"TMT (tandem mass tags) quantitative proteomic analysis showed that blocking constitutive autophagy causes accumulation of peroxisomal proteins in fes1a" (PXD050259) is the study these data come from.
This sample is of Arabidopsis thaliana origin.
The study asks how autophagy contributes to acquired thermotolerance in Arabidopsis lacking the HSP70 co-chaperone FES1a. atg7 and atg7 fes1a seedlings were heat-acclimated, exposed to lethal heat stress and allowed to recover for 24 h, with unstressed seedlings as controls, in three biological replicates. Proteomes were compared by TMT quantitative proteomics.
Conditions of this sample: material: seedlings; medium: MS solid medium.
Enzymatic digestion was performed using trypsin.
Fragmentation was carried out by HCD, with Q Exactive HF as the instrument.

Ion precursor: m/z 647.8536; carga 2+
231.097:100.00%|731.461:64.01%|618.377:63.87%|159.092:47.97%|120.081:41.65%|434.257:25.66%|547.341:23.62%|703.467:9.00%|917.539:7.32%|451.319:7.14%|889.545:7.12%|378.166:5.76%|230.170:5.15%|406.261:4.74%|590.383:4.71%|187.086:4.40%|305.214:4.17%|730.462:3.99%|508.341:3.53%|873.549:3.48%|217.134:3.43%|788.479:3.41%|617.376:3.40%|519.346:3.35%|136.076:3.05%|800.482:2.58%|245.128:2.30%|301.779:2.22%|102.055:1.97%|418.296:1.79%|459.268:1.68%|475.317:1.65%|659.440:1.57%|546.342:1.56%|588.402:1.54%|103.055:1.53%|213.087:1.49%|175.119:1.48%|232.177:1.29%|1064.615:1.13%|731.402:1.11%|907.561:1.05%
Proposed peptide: [TMTpro]-EIALWFPD
Posterior probability: 98%
Alternative assignments: none
Molecular formula: C57[13C]7H92N10[15N]2O16
Monoisotopic mass: 1293.6930 Da
Share of listed intensity explained: 88%
Bond coverage: 6 of 7
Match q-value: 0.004
Source protein: Nucleoside diphosphate kinase 1 (NDK1, P39207)
Position in protein: 126-133
Species: Arabidopsis thaliana
Precursor neutral mass: 1293.693 Da
Peptide ends: one end was not made by the enzyme
Annotation:
immonium E	102.055
immonium F	120.081
immonium W	159.092
y2-H2O	213.087
int FP-CO	217.134
y2	231.097
int FP	245.128
cleaved tag	305.214
y3	378.166
a1	406.261
b1	434.257
a2	519.346
b2	547.341
a3	590.383
b3	618.377
a4	703.467
b4	731.461
a5	889.545
b5	917.539
b6	1064.615